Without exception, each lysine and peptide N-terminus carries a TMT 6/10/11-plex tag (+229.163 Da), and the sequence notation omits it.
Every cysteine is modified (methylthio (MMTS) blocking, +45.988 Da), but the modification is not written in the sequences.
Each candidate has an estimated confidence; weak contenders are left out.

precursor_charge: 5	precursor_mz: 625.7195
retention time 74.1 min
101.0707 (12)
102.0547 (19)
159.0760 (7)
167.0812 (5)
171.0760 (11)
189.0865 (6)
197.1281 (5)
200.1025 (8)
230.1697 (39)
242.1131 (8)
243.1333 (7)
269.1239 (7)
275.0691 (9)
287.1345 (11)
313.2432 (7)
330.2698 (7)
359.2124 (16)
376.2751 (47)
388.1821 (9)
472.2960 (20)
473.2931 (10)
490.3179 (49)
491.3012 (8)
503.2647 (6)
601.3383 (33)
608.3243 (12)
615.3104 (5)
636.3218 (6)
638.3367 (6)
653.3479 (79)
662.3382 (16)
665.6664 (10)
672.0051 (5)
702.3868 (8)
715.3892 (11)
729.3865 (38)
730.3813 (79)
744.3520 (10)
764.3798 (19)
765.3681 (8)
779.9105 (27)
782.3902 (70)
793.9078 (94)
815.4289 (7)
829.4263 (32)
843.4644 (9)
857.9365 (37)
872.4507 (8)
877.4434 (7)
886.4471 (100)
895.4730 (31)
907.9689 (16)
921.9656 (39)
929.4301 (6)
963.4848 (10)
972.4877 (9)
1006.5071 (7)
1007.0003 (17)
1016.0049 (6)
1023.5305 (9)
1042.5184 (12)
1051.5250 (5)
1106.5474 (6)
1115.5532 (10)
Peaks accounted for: y1 +K 376.2751, y2 +N 490.3179, y3 +M(diox) 653.3479, y4 +E 782.3902, y5 +I 895.4730, y6 +Q 1023.5305, b1 +E 359.2124, b2 +L 472.2960, b3 +E 601.3383, b4 +E 730.3813, b5 +I 843.4644, b8++ +SER 608.3243, b10++ +LE 729.3865, b11++ +E 793.9078, b12++ +A 829.4263, b13++ +G 857.9365, b14++ +G 886.4471, b15++ +A 921.9656, b16++ +T 972.4877, b17++ +S 1016.0049, b18++ +A 1051.5250, b19++ +Q 1115.5532, y2-NH3 473.2931, y3-NH3 636.3218, y4-H2O 764.3798, y4-NH3 765.3681, y6-NH3 1006.5071, y6-H2O++ 503.2647, b14-H2O++ 877.4434, b16-H2O++ 963.4848, b17-H2O++ 1007.0003, b18-H2O++ 1042.5184, b19-H2O++ 1106.5474, a4 702.3868, int. SA 159.0760, int. TS-H2O 171.0760, int. TS 189.0865, int. AQ 200.1025, int. LE 243.1333, int. SAQ-H2O 269.1239, int. SAQ 287.1345, int. TSAQ 388.1821, imm Q 101.0707, imm E 102.0547, tag ion 230.1697
Proposed peptides:
* ELEEISERLEEAGGATSAQIEM(diox)NK, 90%
Modified residues: dioxidation on M22; Theoretical neutral mass: 3123.5647 Da; Precursor error: -1.2 ppm; Intensity explained: 86%; Backbone bonds with an ion: 20 of 23; Precursor neutral mass: 3123.561 Da

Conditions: Sample organism: Mus musculus. Conditions of this sample: strain: C57BL/6J; material: quadriceps muscle; extract: TiO2 phosphopeptide enrichment (acetyl-lysine flow-through); sex: female; mixed groups: young, aged, aged + Corylin, pooled reference. The protease here was trypsin. Analysis was carried out on Orbitrap Fusion Lumos.